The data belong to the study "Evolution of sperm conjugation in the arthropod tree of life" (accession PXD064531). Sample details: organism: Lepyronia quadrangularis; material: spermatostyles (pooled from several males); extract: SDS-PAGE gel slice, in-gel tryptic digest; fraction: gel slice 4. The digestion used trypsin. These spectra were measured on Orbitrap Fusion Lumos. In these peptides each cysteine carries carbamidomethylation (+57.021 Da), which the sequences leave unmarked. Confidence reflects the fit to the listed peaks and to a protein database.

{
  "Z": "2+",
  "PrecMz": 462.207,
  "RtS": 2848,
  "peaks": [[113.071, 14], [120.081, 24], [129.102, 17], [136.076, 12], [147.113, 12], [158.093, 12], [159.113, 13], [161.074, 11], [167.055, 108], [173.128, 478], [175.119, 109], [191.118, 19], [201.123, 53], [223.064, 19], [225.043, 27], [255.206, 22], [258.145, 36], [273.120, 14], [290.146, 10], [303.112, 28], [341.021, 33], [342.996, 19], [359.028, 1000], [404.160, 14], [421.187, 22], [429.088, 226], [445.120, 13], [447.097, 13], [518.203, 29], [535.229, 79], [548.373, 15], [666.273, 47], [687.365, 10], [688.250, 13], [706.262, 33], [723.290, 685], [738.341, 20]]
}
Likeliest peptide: SIGMNMDR, 99%
Intensity explained: 50%; Protein: Cytochrome c oxidase subunit 1 (COI, A0A0G3ZI73); Protein positions: 157-164; Neutral mass: 922.399 Da; Stretches of unproven order: S1-I2
What each peak is: [(158.093, "y1-NH3"), (173.128, "a2"), (175.119, "y1"), (201.123, "b2"), (258.145, "b3"), (273.120, "y2-NH3"), (290.146, "y2"), (303.112, "int(GMN)"), (404.160, "y3-NH3"), (421.187, "y3"), (518.203, "y4-NH3"), (535.229, "y4"), (666.273, "y5"), (706.262, "y6-NH3"), (723.290, "y6")]